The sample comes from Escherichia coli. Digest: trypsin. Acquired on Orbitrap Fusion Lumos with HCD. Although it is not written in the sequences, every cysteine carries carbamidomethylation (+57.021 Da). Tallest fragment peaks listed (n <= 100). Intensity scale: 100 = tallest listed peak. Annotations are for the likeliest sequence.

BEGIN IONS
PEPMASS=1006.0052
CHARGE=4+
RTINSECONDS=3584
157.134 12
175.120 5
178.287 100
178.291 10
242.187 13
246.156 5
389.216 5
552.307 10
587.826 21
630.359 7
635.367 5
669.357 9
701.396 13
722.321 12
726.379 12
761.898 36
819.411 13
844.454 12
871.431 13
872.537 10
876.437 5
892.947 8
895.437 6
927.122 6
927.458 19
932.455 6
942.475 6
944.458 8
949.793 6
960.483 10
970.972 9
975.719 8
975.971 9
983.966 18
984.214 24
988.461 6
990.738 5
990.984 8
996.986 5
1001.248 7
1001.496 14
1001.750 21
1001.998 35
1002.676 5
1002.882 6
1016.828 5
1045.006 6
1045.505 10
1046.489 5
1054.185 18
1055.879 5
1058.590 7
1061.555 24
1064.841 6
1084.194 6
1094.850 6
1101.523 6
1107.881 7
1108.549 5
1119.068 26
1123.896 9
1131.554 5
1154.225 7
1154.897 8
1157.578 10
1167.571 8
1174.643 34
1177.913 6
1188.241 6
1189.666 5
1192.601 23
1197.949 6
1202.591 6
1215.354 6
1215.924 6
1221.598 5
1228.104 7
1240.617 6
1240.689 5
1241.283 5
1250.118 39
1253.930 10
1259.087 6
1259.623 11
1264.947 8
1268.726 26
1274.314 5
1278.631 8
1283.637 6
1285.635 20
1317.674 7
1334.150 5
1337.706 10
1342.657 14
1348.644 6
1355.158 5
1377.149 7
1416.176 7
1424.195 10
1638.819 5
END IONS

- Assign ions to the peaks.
  157.134 = a2, 175.120 = y1, 246.156 = y2, 389.216 = y3, 552.307 = b10++, 587.826 = b11++, 630.359 = y5, 669.357 = b12++, 701.396 = y6, 726.379 = b13++, 761.898 = b14++, 819.411 = b15++, 844.454 = y7, 872.537 = b8, 892.947 = b16++, 895.437 = y24+++, 949.793 = y25+++, 1001.496 = precursor-H2O++++, 1001.750 = precursor-NH3++++, 1001.998 = precursor-NH3++++ 13C, 1058.590 = y9, 1061.555 = y19++, 1119.068 = y20++, 1174.643 = b11, 1192.601 = y21++, 1250.118 = y22++, 1259.087 = b23++, 1268.726 = y11, 1285.635 = y23++, 1334.150 = y24-NH3++, 1337.706 = b12, 1342.657 = y24++, 1377.149 = b25++, 1424.195 = y25++

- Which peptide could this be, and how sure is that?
  AIQLHPLVCAAYNADFDGDQM[+15.9949]AVHVPLTLE[+14.0157]AQLE[+14.0157]AR, probability 0.90

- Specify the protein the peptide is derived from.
  DNA-directed RNA polymerase subunit beta' (rpoC, P0A8T8), residues 446 to 481.